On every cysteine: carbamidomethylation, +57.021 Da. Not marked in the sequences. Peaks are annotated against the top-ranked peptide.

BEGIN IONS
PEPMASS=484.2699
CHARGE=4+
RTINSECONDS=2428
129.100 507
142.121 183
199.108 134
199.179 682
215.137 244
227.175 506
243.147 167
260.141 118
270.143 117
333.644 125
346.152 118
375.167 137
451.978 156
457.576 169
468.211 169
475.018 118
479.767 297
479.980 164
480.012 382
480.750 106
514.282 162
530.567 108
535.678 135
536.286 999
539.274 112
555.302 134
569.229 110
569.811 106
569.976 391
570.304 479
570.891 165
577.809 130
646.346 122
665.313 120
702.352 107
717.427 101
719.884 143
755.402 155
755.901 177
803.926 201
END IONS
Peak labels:
y1-H2O+: 129.100
internal TP: 199.108
a2+: 199.179
internal LT: 215.137
b2+: 227.175
y2-H2O+: 260.141
internal TPA: 270.143
prec-H2O++++: 479.767
prec-NH3++++: 480.012
y13+++: 536.286
y14+++: 569.976
y9++: 577.809
y10++: 646.346
y11++: 719.884
y12++: 755.402
y12++ isotope: 755.901
y13++: 803.926
Match: LLTPAFHFDILKPYMK
Probability correct: 90%
Other possibilities: none found
Formula: C95H144N20O21S; Calculated monoisotopic mass: 1933.0536 Da; Matched intensity: 61%; Cleavages seen: 6 of 15; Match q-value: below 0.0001; Organism: Homo sapiens; Observed mass: 1933.050 Da; Residues whose order the peaks leave open: F8-K16

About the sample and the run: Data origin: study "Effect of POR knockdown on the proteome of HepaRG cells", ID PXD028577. Taxon: Homo sapiens. Proteomic effects of CRISPR/Cas9-mediated POR knockdown in the human hepatic cell line HepaRG were studied. Two independent POR knockdown lines were compared with a vector control line using label-free LC-MS/MS, with three biological replicates each. Experimental condition: strain: HepaRG; material: differentiated HepaRG cells. Enzyme: trypsin. Instrument: 6550 iFunnel Q-TOF LC/MS.